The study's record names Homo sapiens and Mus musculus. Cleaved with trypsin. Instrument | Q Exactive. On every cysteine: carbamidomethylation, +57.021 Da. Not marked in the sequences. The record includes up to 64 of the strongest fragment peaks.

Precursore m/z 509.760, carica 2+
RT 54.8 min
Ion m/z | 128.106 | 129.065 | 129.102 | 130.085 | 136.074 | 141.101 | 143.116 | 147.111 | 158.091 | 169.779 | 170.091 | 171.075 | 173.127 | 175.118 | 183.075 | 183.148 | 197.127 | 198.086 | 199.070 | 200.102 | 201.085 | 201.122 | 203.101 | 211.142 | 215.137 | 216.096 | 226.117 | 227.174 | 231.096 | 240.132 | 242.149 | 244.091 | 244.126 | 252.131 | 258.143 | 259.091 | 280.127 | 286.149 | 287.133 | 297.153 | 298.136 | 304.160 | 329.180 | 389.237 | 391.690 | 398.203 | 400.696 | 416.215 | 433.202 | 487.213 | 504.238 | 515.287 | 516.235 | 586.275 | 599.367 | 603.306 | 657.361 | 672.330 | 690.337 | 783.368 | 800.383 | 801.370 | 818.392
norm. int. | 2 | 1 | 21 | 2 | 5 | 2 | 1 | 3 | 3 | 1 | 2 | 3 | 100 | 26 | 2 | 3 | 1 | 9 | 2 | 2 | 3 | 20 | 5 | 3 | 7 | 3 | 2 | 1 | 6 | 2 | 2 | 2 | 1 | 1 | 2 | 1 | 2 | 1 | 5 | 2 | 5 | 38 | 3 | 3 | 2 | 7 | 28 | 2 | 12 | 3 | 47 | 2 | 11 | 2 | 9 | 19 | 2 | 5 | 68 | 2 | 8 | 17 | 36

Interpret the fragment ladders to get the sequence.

Precursor m/z = 509.760, charge = 2+, neutral mass = 1017.505 Da.

The y series is read from the C-terminus and starts from water plus a proton (19.018):
y1 175.118: +156.100 = R
y2 304.160: +129.042 = E
y3 433.202: +129.042 = E
y4 504.238: +71.036 = A
y5 603.306: +99.068 = V
y6 690.337: +87.031 = S
y7 818.392: +128.055 = Q
From the last y ion to the intact peptide (MH+): 200.12 = a gap consistent with L/I + S, or T + V

b ladder (N-terminus first), start = proton (1.007):
b2 201.122: +200.115 = a gap consistent with L/I + S, or T + V
b3 329.180: +128.058 = Q
b4 416.215: +87.035 = S

Together the steps give {200.115}QSVAEER, with each open stretch written as its mass.

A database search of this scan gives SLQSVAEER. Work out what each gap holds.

Gap 200.115 -> SL (200.116)
Calculated mass 1017.509 Da; observed 1017.505 Da.

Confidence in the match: very strong
Fragment matches: y1-17 at 158.09, a2 at 173.13, y1 at 175.12, internal AE-18 at 183.08, internal QS-18 at 198.09, internal AE at 201.09, b2 at 201.12, internal QS at 216.10, internal EE-28 at 231.10, internal SVA-18 at 240.13, internal LQ at 242.15, internal SVA at 258.14, internal EE at 259.09, y2-18 at 286.15, y2-17 at 287.13, y2 at 304.16, b3 at 329.18, b4-18 at 398.20, y7-18^2 at 400.70, b4 at 416.22, y3 at 433.20, y4-17 at 487.21, y4 at 504.24, y5-17 at 586.28, y5 at 603.31, y6-18 at 672.33, y6 at 690.34, y7-18 at 800.38, y7-17 at 801.37, y7 at 818.39